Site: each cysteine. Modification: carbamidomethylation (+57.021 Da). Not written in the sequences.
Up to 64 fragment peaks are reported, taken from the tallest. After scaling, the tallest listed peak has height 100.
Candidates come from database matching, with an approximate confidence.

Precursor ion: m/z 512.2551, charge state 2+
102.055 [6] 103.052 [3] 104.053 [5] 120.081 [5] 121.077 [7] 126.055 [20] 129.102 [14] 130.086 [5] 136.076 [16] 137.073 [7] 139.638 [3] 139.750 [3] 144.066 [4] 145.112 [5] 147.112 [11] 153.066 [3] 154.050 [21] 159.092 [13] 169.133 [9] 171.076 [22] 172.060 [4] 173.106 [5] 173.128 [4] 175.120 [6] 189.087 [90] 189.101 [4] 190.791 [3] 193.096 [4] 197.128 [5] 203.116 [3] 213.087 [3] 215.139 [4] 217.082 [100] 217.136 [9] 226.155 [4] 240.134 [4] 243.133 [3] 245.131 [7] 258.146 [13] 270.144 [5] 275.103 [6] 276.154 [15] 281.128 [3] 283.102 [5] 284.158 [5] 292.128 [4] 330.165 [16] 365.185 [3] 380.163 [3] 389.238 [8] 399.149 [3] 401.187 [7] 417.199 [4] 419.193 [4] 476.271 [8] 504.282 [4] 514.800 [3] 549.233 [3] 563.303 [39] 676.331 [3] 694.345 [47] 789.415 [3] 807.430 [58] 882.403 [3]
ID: SELMSSIEK
Estimated confidence: near certain, 99%
Could also be: none in contention
PTMs: none
Precursor mass error: +0.2 ppm
Explained intensity: 66%
Cleavages seen: 7 of 8
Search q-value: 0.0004
Residues whose order the peaks leave open: S1-E2
Fragment ions: 102.055 (imm. E) | 104.053 (imm. M) | 129.102 (y1-H2O) | 130.086 (y1-NH3) | 147.112 (y1) | 189.087 (a2) | 215.139 (internal EL-CO) | 217.082 (b2) | 217.136 (internal LM-CO) | 243.133 (internal EL) | 245.131 (internal LM) | 258.146 (y2-H2O) | 276.154 (y2) | 330.165 (b3) | 389.238 (y3) | 417.199 (internal SSIE) | 419.193 (internal LMSS) | 476.271 (y4) | 563.303 (y5) | 676.331 (y6-H2O) | 694.345 (y6) | 789.415 (y7-H2O) | 807.430 (y7)

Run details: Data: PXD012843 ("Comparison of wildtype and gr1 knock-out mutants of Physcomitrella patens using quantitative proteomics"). The sample was obtained from Physcomitrium patens. Sample details: material: protonema; treatment: low light; mixed genotypes: wild type background (plastid roGFP2 sensor line) and gr1 knockout. Enzyme: trypsin. MS/MS on Q Exactive, fragmentation by HCD.